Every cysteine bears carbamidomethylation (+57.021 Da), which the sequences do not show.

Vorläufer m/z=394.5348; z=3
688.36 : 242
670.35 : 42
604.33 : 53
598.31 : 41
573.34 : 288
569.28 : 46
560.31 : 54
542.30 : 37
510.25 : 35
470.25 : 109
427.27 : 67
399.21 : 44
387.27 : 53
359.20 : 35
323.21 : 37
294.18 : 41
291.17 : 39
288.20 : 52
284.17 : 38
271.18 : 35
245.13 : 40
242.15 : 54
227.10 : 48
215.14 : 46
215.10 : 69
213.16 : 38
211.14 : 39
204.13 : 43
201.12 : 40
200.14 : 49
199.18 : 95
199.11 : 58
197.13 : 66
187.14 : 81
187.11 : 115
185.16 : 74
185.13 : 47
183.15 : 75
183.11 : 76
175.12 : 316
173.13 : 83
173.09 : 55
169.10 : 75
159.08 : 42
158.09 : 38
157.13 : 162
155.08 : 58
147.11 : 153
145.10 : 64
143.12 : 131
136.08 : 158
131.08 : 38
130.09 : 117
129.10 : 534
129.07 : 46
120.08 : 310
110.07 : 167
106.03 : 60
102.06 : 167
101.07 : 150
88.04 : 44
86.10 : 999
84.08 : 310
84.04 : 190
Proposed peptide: QQQNRSQHR - highly likely, 90%
Modifications: none
Bonds covered: 2 of 8
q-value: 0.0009
From protein: Protein PAT1 homolog 1 (PATL1, Q86TB9)
Organism: Homo sapiens
Marked peaks: [(84.04, "immonium Q-NH3"), (101.07, "a1"), (110.07, "immonium H"), (158.09, "y1-NH3"), (175.12, "y1"), (399.21, "y6²⁺")]

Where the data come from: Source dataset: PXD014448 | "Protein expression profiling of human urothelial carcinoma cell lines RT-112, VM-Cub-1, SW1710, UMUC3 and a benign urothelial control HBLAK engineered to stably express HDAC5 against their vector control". The origin of the sample is Homo sapiens. Conditions of this sample: strain: VM-CUB-1; material: cultured cells; genotype: empty vector control; health: urothelial carcinoma; medium: DMEM GlutaMAX with 10% fetal calf serum. The proteins underwent trypsin digestion. Mass spectrometer: Q Exactive. Fragmentation method: HCD.